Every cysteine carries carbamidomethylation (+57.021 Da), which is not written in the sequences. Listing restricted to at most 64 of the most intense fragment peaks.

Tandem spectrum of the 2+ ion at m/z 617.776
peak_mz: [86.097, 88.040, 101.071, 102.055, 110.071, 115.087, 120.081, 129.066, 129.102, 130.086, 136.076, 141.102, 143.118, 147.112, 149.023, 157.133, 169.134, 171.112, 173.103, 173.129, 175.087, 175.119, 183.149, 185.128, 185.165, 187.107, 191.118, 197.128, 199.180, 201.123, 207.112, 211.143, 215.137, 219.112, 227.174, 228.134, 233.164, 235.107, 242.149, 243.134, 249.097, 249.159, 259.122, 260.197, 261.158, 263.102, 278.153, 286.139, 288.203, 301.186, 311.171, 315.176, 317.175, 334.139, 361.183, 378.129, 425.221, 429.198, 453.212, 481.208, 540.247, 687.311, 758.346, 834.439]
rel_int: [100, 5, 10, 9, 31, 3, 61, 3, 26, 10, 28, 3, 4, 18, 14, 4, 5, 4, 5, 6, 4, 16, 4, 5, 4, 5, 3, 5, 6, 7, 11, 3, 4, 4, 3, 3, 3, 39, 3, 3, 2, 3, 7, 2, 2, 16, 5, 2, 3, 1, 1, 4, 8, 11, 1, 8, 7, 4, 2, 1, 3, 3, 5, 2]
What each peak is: 147.112 = y1, 278.153 = y2, 425.221 = y3, 540.247 = y4, 687.311 = y5, 758.346 = y6, 263.102 = b2, 378.129 = b3, 129.102 = y1-H2O, 130.086 = y1-NH3, 88.040 = a1, 235.107 = a2, 286.139 = internal DVA, 334.139 = internal AFD, 481.208 = internal AFDF, 120.081 = imm F
Best candidate: DFDVAFDFMK
Confidence in the match: firm, 99%
Also possible: none
PTMs: none
Theoretical neutral mass: 1233.5376 Da
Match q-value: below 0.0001
Organism: Schistosoma mansoni
Measured neutral mass: 1233.537 Da
Order not shown by the fragments: D1-F2

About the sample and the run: Source species: Schistosoma mansoni. Proteins were subjected to digestion with trypsin.